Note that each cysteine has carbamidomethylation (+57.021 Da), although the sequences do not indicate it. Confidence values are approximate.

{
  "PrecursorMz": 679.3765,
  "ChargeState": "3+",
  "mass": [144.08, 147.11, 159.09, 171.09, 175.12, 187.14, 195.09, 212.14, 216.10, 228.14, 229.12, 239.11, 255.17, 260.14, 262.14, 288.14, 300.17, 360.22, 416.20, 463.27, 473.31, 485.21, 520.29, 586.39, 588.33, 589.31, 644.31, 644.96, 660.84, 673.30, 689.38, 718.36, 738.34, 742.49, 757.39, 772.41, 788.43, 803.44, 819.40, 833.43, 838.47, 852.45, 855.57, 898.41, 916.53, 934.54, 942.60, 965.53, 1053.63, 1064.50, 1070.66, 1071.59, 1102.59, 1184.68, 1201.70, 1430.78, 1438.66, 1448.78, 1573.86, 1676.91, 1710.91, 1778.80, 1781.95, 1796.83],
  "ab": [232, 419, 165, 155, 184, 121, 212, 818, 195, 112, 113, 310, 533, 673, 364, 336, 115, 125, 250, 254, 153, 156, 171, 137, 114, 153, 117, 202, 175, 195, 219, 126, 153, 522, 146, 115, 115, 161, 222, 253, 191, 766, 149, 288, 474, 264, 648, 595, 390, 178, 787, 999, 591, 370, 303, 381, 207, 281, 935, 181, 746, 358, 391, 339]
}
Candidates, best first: {"[Formyl]-ILAHGITSLHLYTLNVDK": "90%"}
Formula: C93H150N24O27
Mass error: -1.3 ppm
Explained intensity: 47%
Measured neutral mass: 2035.108 Da
Annotated peaks:
m/z 147.11: y1
m/z 195.09: int. HG
m/z 228.14: int. LN
m/z 255.17: b2
m/z 262.14: y2
m/z 463.27: b4
m/z 520.29: b5
m/z 588.33: y5
m/z 689.38: y6
m/z 803.44: b8-18
m/z 838.47: b15^2+
m/z 852.45: y7
m/z 916.53: b9-18
m/z 934.54: b9
m/z 965.53: y8
m/z 1071.59: b10
m/z 1102.59: y9
m/z 1184.68: b11
m/z 1430.78: b13-18
m/z 1448.78: b13
m/z 1573.86: y14
m/z 1710.91: y15
m/z 1781.95: y16

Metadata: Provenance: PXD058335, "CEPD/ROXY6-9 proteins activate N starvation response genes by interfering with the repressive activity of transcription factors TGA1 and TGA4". Species of origin: Arabidopsis thaliana. The sample was digested using trypsin. Instrument = Q Exactive HF. Charge deconvolution was applied to those fragments whose charge was readable.